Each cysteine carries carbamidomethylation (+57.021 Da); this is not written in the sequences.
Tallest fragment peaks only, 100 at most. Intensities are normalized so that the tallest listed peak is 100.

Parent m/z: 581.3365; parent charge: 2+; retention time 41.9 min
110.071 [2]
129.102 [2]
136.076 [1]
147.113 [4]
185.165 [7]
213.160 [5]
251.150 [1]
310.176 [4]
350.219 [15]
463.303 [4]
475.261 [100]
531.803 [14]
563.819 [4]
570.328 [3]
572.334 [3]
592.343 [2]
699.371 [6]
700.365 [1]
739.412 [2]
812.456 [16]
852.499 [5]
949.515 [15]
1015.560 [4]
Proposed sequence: VLHLEFLYK - very high
Modified residues: none; Elemental formula: C58H88N12O13; Backbone bonds with an ion: 8 of 8; Measured neutral mass: 1160.658 Da
Fragment annotation:
ion	m/z
imm. H	110.071
y1-H2O	129.102
imm. Y	136.076
y1	147.113
a2	185.165
b2	213.160
LH internal	251.150
y2	310.176
b3	350.219
b4	463.303
y7²⁺	475.261
y8²⁺	531.803
y4	570.328
precursor-H2O²⁺	572.334
b5	592.343
y5	699.371
b6	739.412
y6	812.456
b7	852.499
y7	949.515
b8	1015.560

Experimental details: Sample conditions: run type: standard. Fragmentation by HCD. Sample: chemically synthesised peptides.